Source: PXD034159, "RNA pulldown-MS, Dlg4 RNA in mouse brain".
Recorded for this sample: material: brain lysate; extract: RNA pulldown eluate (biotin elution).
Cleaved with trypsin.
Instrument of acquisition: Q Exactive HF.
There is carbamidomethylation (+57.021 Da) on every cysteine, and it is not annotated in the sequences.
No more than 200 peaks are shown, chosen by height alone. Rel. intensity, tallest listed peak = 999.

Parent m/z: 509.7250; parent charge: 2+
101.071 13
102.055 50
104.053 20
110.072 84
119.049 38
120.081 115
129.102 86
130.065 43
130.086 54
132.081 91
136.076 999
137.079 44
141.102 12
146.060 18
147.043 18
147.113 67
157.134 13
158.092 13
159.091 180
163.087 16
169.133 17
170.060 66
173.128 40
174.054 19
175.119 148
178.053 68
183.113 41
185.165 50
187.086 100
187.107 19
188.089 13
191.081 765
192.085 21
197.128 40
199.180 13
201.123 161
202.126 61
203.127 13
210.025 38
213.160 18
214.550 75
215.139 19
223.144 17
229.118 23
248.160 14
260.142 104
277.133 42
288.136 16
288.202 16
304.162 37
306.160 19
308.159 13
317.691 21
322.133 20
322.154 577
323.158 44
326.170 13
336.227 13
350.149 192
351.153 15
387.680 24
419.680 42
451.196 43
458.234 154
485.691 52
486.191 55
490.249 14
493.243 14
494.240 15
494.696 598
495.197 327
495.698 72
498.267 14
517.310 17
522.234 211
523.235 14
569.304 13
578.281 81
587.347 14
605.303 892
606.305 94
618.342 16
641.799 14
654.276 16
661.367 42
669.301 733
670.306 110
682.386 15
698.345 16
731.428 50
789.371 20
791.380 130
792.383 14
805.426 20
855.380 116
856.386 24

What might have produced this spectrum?
YWFAM[Oxidation]ER
Match probability: 99%
Other possibilities: nothing close

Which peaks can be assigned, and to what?
imm E at 102.055, imm M at 104.053, imm F at 120.081, imm Y at 136.076, imm Y 13C at 137.079, y1-NH3 at 158.092, imm W at 159.091, y1 at 175.119, y2 at 304.162, a2 at 322.154, a2 13C at 323.158, b2 at 350.149, b2 13C at 351.153, y6-NH3++ at 419.680, y3 at 451.196, y4-CH4SO at 458.234, y4 at 522.234, y4 13C at 523.235, y5-CH4SO at 605.303, y5-CH4SO 13C at 606.305, y5 at 669.301, y5 13C at 670.306, y6-CH4SO at 791.380, y6-CH4SO 13C at 792.383, y6 at 855.380, y6 13C at 856.386

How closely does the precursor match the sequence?
The error is -2.3 ppm relative to the theoretical m/z of 509.7262.

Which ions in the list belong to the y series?
y1, y2, y3, y4, y5 and y6.

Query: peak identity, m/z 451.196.
That's y3 at m/z 451.196, in other words the last 3 residues (MER), charge 1+.

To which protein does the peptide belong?
V-type proton ATPase subunit S1 (Atp6ap1, Q9R1Q9), residues 332 to 338.